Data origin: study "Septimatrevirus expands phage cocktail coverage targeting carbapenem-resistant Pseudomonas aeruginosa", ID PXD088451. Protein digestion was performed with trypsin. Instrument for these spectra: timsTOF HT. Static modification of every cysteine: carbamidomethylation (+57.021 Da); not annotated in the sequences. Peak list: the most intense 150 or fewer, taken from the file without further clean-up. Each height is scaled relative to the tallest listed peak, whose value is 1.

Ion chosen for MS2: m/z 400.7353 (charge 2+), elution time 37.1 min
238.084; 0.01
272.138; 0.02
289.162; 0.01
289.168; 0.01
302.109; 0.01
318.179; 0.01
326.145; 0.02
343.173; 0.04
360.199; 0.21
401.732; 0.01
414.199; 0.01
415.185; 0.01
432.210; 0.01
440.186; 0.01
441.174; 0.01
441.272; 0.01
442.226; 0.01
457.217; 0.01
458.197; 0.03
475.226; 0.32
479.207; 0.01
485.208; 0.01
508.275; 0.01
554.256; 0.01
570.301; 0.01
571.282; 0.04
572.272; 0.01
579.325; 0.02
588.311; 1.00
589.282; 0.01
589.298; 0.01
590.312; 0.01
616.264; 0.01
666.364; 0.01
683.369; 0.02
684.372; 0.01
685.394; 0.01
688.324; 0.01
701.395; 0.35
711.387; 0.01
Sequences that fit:
* VLLDANR 99%
PTMs: none
Formula: C34H61N11O11
Calculated monoisotopic mass: 799.4552 Da
Error: +1.1 ppm
Matched intensity: 91%
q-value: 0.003
Observed mass: 799.456 Da
Specificity: one end was not made by the enzyme
Assignments:
272.138,y2-NH3
289.162,y2
343.173,y3-NH3
360.199,y3
414.199,int LDAN
441.272,b4
457.217,y4-H2O
458.197,y4-NH3
475.226,y4
570.301,y5-H2O
571.282,y5-NH3
588.311,y5
701.395,y6